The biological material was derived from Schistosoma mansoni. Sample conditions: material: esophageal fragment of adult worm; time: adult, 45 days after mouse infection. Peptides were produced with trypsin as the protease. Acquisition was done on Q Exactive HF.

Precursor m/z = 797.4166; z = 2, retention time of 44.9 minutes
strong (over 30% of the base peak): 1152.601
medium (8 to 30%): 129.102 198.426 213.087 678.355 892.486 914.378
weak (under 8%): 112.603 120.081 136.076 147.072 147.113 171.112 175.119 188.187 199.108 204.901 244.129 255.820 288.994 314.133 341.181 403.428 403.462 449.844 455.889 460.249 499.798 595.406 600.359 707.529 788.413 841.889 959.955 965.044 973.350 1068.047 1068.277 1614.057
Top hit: TPDKPYTIFAPSTR
How sure: almost certain, 99%
Modifications: none; Chemical formula: C73H112N18O22; Mass error: -0.8 ppm; Neutral mass: 1592.819 Da; Order taken from the database: T1-P2, P5-Y6, T7-I8, F9-A10, P11-T13
Fragment matches:
175.119  y1
460.249  y4
678.355  y6
892.486  y8
1152.601  y10
199.108  b2
314.133  b3
171.112  a2
788.413  prec-18^2+
213.087  internal PD
244.129  internal DK
341.181  internal PDK
120.081  immonium F
136.076  immonium Y